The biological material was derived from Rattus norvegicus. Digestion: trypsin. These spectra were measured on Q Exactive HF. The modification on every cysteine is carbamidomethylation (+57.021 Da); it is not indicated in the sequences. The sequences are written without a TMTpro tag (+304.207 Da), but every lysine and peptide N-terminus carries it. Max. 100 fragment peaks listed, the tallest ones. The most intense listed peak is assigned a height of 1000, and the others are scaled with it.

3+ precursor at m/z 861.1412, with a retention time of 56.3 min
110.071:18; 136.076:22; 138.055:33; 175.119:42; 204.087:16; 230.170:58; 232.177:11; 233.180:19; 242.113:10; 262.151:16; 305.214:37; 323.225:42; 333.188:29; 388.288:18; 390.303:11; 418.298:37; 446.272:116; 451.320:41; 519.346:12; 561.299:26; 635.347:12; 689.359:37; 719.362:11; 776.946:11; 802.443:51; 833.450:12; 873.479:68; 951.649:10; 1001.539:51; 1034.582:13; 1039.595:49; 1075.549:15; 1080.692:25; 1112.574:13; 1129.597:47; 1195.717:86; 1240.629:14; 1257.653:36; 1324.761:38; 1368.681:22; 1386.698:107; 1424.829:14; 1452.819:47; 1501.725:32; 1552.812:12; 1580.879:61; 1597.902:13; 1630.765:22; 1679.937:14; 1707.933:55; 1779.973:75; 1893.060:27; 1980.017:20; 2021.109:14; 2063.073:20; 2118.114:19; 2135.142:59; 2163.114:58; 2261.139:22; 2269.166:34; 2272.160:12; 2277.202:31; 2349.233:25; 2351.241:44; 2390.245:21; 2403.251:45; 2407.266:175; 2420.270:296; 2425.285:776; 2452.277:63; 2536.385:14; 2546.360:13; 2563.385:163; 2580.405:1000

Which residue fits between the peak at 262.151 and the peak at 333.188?
Gap: 71.037 | Match: alanine (A) | Residue mass: 71.037

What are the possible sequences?
#1 LTKEDEQQQALQDIASR (secure)

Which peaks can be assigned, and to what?
mz,ion
175.119,y1
262.151,y2
305.214,intact tag
333.188,y3
390.303,a1
418.298,b1
446.272,y4
519.346,b2
561.299,y5
689.359,y6
802.443,y7
873.479,y8
951.649,b3
1001.539,y9
1080.692,b4
1112.574,y10-NH3
1129.597,y10
1195.717,b5
1240.629,y11-NH3
1257.653,y11
1324.761,b6
1368.681,y12-H2O
1386.698,y12
1424.829,a7
1452.819,b7
1501.725,y13
1580.879,b8
1630.765,y14
1779.973,b10
1893.060,b11
2021.109,b12
2063.073,y15